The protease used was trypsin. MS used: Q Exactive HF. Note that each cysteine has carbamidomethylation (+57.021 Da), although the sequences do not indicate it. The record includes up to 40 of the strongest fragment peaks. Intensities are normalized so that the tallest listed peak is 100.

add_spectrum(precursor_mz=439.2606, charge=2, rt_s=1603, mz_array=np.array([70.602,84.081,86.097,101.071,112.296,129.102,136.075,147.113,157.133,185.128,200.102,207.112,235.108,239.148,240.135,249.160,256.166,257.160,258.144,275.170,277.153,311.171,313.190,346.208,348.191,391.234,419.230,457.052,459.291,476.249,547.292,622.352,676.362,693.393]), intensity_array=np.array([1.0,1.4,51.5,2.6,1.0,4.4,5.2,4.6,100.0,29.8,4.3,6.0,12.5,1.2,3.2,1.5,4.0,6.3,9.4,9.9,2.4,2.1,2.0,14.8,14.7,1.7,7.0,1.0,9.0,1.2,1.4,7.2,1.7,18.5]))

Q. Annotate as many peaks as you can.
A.
147.113  y1 +K
275.170  y2 +Q
346.208  y3 +A
459.291  y4 +L
622.352  y5 +Y
693.393  y6 +A
185.128  b2 +AI
256.166  b3 +A
419.230  b4 +Y
129.102  y1-H2O
257.160  y2-H2O
258.144  y2-NH3
676.362  y6-NH3
157.133  a2
391.234  a4
200.102  int AQ
207.112  int AY-CO
235.108  int AY
249.160  int YL-CO
277.153  int YL
348.191  int IAY
476.249  int YLAQ
84.081  imm(K-NH3)
86.097  imm(L/I)
101.071  imm(Q)
136.075  imm(Y)

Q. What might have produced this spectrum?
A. AIAYLAQK (99%)

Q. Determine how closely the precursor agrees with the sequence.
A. Theory gives m/z 439.2607; the error is then -0.3 ppm.

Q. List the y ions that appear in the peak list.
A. y1, y2, y3, y4, y5 and y6.

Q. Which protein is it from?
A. Aspergillus nuclease S(1) (ASPBRDRAFT_167619, A0A1L9V2S2), residues 28 to 35.

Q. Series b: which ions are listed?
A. b2, b3 and b4.